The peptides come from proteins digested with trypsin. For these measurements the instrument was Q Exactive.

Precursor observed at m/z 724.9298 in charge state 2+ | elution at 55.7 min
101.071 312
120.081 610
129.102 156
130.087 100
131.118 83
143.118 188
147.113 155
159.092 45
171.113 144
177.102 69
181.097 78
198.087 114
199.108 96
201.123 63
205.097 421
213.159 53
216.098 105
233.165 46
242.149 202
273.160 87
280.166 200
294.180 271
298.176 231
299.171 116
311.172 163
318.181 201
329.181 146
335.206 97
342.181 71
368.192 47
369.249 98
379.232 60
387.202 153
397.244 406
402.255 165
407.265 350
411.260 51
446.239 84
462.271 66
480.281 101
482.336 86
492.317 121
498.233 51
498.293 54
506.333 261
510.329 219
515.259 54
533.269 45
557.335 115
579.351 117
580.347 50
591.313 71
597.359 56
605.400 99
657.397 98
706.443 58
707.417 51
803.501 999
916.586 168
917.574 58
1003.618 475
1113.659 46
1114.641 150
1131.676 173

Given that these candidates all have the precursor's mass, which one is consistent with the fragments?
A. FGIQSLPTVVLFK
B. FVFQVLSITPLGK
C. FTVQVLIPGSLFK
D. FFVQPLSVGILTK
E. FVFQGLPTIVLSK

A

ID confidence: firm
Fragment matches:
- 101.071: Imm-Q
- 120.081: Imm-F
- 129.102: y1-H2O+
- 130.087: y1-NH3+
- 143.118: GI-CO internal
- 147.113: y1+
- 171.113: GI internal
- 177.102: a2+
- 181.097: PT-H2O internal
- 198.087: QS-H2O internal
- 199.108: PT internal
- 201.123: SL internal
- 205.097: b2+
- 213.159: VL internal
- 216.098: QS internal
- 242.149: IQ internal
- 280.166: SLP-H2O internal
- 294.180: y2+
- 298.176: SLP internal
- 299.171: GIQ internal
- 311.172: IQS-H2O internal
- 318.181: b3+
- 329.181: IQS internal
- 397.244: PTVV internal
- 402.255: y7++
- 407.265: y3+
- 411.260: LPTV internal
- 446.239: b4+
- 506.333: y4+
- 510.329: PTVVL internal
- 515.259: b5-H2O+
- 533.269: b5+
- 557.335: y10-H2O++
- 605.400: y5+
- 657.397: PTVVLF internal
- 706.443: y6+
- 803.501: y7+
- 916.586: y8+
- 1003.618: y9+
- 1113.659: y10-H2O+
- 1114.641: y10-NH3+
- 1131.676: y10+